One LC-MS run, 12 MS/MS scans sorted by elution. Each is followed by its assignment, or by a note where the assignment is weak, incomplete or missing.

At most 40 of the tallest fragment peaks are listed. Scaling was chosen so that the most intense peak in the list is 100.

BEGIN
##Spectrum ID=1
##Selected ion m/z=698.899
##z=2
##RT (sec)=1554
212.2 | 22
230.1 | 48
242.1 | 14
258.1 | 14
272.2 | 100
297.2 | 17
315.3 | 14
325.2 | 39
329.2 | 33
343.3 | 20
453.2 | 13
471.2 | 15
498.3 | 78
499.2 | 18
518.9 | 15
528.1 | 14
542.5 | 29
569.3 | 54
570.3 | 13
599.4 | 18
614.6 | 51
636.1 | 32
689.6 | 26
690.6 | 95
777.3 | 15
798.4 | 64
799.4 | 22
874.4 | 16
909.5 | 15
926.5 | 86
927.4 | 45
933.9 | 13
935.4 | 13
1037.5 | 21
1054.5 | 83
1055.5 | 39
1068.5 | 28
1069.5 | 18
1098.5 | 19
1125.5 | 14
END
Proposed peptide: RELEEKNILPR, possible, 45%
Interpreted peaks:
258.1  a2
272.2  y2
329.2  b5++
498.3  y4
499.2  y4 isotope
528.1  b4
1125.5  b9

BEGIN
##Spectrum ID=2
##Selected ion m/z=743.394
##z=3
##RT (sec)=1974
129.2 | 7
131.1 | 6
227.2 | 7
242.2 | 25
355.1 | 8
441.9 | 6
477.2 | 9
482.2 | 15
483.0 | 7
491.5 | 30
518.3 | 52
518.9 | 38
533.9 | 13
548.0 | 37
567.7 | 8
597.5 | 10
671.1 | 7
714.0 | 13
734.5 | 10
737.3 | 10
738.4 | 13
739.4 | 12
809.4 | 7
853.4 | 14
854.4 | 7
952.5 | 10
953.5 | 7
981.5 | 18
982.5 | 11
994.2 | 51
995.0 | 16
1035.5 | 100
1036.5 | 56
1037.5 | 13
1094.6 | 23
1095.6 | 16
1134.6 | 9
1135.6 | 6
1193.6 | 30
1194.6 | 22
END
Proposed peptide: LQPDRGAGSVLVPEQGGYKEK, probable, 90%
Cleavages seen: 7 of 20
Interpreted peaks:
129.2  y1-H2O
242.2  b2
441.9  b9++
482.2  b10-H2O++
491.5  b10++
518.3  y9++
548.0  b11++
567.7  y10++
597.5  b12++
738.4  b7
809.4  y7
981.5  b10
982.5  b10 isotope
994.2  y19++
1035.5  y9
1036.5  y9 isotope
1094.6  b11
1095.6  b11 isotope
1134.6  y10
1135.6  y10 isotope
1193.6  b12
1194.6  b12 isotope

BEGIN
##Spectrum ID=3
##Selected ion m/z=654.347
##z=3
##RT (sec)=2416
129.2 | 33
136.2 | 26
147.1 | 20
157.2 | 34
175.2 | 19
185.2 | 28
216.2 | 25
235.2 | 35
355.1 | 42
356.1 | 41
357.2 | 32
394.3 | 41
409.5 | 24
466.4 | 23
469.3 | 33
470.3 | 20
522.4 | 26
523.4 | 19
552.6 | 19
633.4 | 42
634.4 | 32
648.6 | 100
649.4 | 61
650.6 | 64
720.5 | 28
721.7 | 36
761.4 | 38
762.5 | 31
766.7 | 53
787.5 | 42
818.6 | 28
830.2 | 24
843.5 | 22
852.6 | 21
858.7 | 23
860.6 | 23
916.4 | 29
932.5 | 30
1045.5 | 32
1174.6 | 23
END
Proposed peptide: TRSTASLTNLEHQIYAR, confident, 99%
Cleavages seen: 9 of 16
Interpreted peaks:
136.2  imm(Y)
157.2  y1-H2O
175.2  y1
394.3  y6++
409.5  y3 or b8++
522.4  y4
648.6  p-H2O+++
650.6  y5
720.5  b13++
787.5  y6
818.6  b8
843.5  y15-H2O++
852.6  y15++
858.7  b15++
916.4  y7
932.5  b9
1045.5  b10
1174.6  b11

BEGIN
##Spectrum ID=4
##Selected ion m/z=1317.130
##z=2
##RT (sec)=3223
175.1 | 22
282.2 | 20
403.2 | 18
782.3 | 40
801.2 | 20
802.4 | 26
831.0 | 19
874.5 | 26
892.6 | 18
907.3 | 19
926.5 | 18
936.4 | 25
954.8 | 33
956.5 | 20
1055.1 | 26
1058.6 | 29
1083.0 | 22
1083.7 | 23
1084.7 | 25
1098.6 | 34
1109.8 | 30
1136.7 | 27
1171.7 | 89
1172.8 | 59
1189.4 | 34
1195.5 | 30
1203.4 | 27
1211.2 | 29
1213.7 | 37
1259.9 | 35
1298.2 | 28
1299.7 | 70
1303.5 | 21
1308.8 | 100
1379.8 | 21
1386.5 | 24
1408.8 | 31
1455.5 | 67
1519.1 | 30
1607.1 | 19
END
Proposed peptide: LVKEGEHVIDQGDDGDNFYVIDR, probable, 90%
Cleavages seen: 8 of 22
Interpreted peaks:
175.1  y1
403.2  y3
874.5  b8-H2O
892.6  b8
926.5  y7
1083.0  y19++
1098.6  y9
1195.5  y10-H2O
1211.2  y21++
1213.7  y10

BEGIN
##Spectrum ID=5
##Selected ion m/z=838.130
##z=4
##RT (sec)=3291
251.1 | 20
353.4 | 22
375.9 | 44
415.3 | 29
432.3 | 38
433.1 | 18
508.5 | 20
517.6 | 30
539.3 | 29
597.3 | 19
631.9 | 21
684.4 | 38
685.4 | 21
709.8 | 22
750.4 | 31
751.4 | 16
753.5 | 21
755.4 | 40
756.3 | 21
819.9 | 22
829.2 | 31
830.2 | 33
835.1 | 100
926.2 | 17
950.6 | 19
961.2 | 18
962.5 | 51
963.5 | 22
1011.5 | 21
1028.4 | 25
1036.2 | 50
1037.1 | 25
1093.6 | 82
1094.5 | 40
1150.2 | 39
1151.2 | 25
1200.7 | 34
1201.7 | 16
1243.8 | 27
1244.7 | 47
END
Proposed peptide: LHSSNPNLSTLDFGEEKSYSDGSEASSEFSK, probable, 90%
Cleavages seen: 13 of 30
Interpreted peaks:
251.1  b2
375.9  b7++
432.3  b8++
539.3  b5
597.3  y5
684.4  y6
685.4  y6 isotope
750.4  b7
751.4  b7 isotope
755.4  y7
756.3  y7 isotope
950.6  b9
962.5  y18++
1011.5  y10-NH3
1028.4  y10
1036.2  y19++
1093.6  y20++
1150.2  y21++
1200.7  y22++

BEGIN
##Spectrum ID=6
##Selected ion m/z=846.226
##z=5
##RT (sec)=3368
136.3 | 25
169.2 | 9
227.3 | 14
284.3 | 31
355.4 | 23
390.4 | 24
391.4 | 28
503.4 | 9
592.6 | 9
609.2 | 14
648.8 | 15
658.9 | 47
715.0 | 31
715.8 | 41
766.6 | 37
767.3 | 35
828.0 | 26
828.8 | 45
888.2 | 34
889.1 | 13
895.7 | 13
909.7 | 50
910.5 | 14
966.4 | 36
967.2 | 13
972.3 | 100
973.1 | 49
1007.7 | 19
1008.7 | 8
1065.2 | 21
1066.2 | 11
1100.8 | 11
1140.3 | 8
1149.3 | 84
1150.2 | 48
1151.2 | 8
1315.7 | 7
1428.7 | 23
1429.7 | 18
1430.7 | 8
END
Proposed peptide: SLHTASPSHGIQVLPEYLPADAPAPDQTDSSGQKKPDPFK, probable, 90%
Cleavages seen: 10 of 39
Interpreted peaks:
136.3  imm(Y)
391.4  b8++ or y3
609.2  b12++
715.0  b14++
766.6  y22+++
828.0  b16++
888.2  y16++
909.7  b17++
966.4  b18++
972.3  y18++
1007.7  y19++
1065.2  y20++
1100.8  y21++
1140.3  y22-H2O++
1149.3  y22++
1428.7  b14
1429.7  b14 isotope

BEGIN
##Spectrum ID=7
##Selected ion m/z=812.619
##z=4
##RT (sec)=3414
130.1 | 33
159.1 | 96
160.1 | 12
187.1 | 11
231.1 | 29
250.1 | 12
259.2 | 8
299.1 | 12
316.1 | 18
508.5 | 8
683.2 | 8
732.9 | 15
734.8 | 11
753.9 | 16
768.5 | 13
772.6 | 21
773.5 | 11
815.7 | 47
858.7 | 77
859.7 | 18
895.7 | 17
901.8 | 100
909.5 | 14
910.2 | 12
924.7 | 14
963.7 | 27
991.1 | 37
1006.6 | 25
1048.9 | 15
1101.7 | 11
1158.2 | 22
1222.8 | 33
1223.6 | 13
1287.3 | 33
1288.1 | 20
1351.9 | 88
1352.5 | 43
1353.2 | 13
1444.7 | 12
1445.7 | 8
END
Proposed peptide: TFSHSHNPQNSQVASSHPEELEEEWEVI, probable, 90%
Cleavages seen: 10 of 27
Interpreted peaks:
159.1  imm(W)
231.1  y2
683.2  b12++
732.9  b13++
734.8  b20+++
768.5  b14++
772.6  b21+++
815.7  b22+++
858.7  b23+++
901.8  b24+++
963.7  b18-H2O++ or b25+++
1101.7  b20++
1158.2  b21++
1222.8  b22++
1287.3  b23++
1351.9  b24++
1444.7  b25++

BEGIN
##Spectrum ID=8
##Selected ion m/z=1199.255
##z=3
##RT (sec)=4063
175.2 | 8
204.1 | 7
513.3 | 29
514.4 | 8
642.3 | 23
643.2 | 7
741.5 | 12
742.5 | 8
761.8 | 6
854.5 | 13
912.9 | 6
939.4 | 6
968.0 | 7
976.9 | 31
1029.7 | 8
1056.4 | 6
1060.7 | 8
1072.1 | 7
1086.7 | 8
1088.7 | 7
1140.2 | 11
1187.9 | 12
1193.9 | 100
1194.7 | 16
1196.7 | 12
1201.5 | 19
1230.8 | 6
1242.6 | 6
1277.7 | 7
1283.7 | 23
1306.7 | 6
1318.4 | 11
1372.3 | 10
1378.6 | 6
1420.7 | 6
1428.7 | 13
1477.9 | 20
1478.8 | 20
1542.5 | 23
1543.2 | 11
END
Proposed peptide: TTTWTRPIMQLAEDGASGSATNSNNHLVEPQIR, probable, 90%
Cleavages seen: 8 of 32
Interpreted peaks:
175.2  y1
513.3  y4
514.4  y4 isotope
642.3  y5
643.2  y5 isotope
741.5  y6
854.5  y7
976.9  y19++
1306.7  y11
1420.7  y12
1477.9  b28++
1542.5  b29++

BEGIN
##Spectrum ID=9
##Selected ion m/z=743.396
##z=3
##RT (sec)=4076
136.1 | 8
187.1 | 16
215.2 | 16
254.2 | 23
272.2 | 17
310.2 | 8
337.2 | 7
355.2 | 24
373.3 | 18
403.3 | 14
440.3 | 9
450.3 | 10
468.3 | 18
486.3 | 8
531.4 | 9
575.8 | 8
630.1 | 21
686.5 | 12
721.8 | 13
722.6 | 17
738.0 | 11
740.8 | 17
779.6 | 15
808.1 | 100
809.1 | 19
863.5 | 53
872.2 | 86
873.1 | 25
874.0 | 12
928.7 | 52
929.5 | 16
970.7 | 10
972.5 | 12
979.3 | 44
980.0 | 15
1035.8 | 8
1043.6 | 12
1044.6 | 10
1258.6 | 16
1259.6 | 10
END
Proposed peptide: GTLTLQGDALSQADVNLKMPR, confident, 99%
Cleavages seen: 11 of 20
Interpreted peaks:
187.1  b4++
254.2  b3-H2O or y2-H2O
272.2  y2 or b3
355.2  b4-H2O
373.3  b4
403.3  y3
468.3  b5-H2O
486.3  b5
531.4  y4
575.8  y16-H2O+++
630.1  y11++
686.5  y12++ or b14++
721.8  y13++
779.6  y14++
808.1  y15++
872.2  y16++
928.7  y17++
972.5  y8
979.3  y18++ or b19++
1035.8  y19++
1043.6  y9
1044.6  y9 isotope
1258.6  y11
1259.6  y11 isotope

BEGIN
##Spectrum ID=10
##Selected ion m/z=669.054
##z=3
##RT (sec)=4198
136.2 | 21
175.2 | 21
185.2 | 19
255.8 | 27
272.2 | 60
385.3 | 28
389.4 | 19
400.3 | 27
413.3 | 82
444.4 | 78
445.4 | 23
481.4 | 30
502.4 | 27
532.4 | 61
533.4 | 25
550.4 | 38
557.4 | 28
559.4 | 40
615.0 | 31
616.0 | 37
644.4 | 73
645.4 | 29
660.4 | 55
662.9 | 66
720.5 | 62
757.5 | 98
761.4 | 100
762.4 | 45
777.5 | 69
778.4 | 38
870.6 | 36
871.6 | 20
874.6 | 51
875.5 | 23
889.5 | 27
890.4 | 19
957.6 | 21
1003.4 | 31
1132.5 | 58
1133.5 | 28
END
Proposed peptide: RQQPPLGPSSSLLSLPSLK, confident, 99%
Cleavages seen: 12 of 18
Interpreted peaks:
255.8  b4++
385.3  a3
389.4  b7++
413.3  b3
444.4  y4
445.4  y4 isotope
481.4  b9++
557.4  y5
559.4  b11-H2O++
615.0  y12++
616.0  b12-H2O++
644.4  y6
645.4  y6 isotope
720.5  b6
757.5  y7
777.5  b7
778.4  b7 isotope
870.6  y8
871.6  y8 isotope
874.6  b8
875.5  b8 isotope
957.6  y9

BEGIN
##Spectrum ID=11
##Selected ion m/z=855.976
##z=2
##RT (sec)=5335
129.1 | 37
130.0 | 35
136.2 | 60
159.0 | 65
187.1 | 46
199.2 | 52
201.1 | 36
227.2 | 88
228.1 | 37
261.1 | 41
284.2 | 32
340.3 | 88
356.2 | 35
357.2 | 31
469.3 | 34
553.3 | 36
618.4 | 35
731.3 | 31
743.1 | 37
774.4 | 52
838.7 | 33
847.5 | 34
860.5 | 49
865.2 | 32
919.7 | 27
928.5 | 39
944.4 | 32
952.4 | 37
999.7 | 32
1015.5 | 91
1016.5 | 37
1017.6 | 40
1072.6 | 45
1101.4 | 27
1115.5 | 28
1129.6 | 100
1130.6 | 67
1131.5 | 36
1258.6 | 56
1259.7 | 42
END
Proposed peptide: LLLLEGGPGSPSCLLGGK, probable, 90%
Cleavages seen: 8 of 17
Interpreted peaks:
129.1  y1-H2O
199.2  a2
227.2  b2
261.1  y3
340.3  b3
356.2  y4-H2O
469.3  y5-H2O
743.1  y16++
774.4  y8
919.7  b10-H2O
1015.5  y11
1016.5  y11 isotope
1072.6  y12
1129.6  y13
1130.6  y13 isotope
1258.6  y14
1259.7  y14 isotope

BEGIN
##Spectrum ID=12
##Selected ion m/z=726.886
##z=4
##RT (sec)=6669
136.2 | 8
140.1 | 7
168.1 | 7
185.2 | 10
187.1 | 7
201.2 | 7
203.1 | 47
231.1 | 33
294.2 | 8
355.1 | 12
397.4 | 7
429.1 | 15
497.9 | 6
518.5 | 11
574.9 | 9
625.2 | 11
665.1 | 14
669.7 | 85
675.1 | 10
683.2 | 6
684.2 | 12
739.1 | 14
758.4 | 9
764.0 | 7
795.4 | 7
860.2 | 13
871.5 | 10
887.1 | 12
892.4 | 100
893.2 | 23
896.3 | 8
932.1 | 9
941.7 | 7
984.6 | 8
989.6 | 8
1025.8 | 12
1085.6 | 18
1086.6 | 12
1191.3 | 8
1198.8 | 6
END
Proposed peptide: TEPFENHPALEIAEQLTLLDHLVFK, probable, 90%
Cleavages seen: 11 of 24
Interpreted peaks:
203.1  a2
231.1  b2
294.2  y2
625.2  y5-H2O
684.2  y18+++
758.4  y6
764.0  y13++
860.2  y22+++
871.5  y7
892.4  y23+++
941.7  y16++
984.6  y8
1025.8  y18++
1085.6  y9
1086.6  y9 isotope
1191.3  b21-H2O++
1198.8  y10

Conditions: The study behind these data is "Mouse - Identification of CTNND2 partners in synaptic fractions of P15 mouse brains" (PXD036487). The sample was obtained from Mus musculus. Brain subcellular fractionation gave CHAPS-solubilised synaptic membranes; co-IP used anti-CTNND2 or IgG cross-linked to protein G magnetic beads; on-bead trypsin/LysC digestion; C18 StageTip desalting; LC-MS/MS on an Orbitrap Fusion. Conditions of this sample: strain: Swiss; material: brain synaptic membrane fraction; time: postnatal day 15. Peptides were produced with trypsin as the protease. Mass spectrometer Orbitrap Fusion, fragmentation HCD. The fragment scans are low resolution (about ±0.5 m/z).